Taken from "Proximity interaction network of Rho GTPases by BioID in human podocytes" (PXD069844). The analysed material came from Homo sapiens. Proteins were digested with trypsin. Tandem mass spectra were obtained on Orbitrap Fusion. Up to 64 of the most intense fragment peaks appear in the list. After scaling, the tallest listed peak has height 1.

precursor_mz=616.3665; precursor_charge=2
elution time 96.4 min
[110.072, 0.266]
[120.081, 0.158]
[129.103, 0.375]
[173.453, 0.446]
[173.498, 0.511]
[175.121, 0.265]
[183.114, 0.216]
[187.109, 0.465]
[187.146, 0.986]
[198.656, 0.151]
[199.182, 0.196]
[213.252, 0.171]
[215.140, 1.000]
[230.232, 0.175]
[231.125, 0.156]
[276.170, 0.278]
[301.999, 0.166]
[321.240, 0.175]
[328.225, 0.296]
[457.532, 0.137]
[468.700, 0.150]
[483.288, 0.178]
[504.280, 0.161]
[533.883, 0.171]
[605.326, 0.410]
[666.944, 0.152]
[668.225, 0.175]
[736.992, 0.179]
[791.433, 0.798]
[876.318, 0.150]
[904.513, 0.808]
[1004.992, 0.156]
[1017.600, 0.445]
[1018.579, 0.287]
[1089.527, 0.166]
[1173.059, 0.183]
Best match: TLLIK(+58.01)TVETR
Est. probability: 75%
Explained peaks: y1 at 175.121; a2 at 187.146; b2 at 215.140; y2 at 276.170; b3 at 328.225; y4 at 504.280; y5 at 605.326; y6 at 791.433; y7 at 904.513; y8 at 1017.600